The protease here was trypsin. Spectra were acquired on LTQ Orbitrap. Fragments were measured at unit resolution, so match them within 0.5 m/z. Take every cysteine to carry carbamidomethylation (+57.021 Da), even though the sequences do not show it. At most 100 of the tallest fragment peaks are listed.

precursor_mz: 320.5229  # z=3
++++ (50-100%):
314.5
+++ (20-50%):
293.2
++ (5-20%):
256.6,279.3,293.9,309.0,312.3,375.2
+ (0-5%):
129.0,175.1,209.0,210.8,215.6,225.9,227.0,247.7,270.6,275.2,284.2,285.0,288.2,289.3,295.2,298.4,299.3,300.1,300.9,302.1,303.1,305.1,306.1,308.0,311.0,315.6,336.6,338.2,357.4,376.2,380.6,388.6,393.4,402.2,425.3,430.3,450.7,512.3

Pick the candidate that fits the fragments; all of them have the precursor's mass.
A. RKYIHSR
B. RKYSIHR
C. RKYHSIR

Option: C; peptide: RKYHSIR. Match counts for b and y ions: 7 for A, 9 for B and 11 for C.

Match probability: 99%
Labelled peaks: prec-H2O 3+ at 314.5; b4 2+ at 293.2; y3 at 375.2; y2 at 288.2; y3 isotope at 376.2; y1 at 175.1